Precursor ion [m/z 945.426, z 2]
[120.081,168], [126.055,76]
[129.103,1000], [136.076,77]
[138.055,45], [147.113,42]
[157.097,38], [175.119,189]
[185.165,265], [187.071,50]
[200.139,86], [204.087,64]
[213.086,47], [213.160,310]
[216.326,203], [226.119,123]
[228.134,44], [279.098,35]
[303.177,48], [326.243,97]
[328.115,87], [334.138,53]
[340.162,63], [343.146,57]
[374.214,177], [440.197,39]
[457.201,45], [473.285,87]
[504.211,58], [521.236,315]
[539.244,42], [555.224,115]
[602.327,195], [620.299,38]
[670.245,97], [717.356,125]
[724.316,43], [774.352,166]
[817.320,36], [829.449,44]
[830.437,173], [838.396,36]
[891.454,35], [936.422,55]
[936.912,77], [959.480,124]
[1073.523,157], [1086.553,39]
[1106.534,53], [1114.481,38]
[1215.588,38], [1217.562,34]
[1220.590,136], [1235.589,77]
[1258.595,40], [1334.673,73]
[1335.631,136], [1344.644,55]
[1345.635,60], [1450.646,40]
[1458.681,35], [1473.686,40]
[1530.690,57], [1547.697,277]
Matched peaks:
mz,ion
175.12,y1 +R
303.18,y2 +Q
374.21,y3 +A
473.29,y4 +V
602.33,y5 +E
717.36,y6 +D
830.44,y7 +L
959.48,y8 +E
1073.52,y9 +N
1220.59,y10 +F
1335.63,y11 +D
1450.65,y12 +D
1547.70,y13 +P
774.35,y13^2
838.40,y14^2 +K
343.15,b3 +C[+39.9949]AK
440.20,b4 +P
555.22,b5 +D
670.25,b6 +D
817.32,b7 +F
936.42,precursor-H2O^2
936.91,precursor-NH3^2
200.14,internal AK
213.09,internal PD
328.12,internal PDD
120.08,immonium F
Top hit: C[+39.9949]AKPDDFNELDEVAQR
Probability correct: 75%

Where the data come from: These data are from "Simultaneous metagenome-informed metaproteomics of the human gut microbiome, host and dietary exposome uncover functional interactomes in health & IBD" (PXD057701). Species listed for the study: Homo sapiens and Mus musculus. The proteins underwent trypsin digestion. Note that fragmentation was by HCD.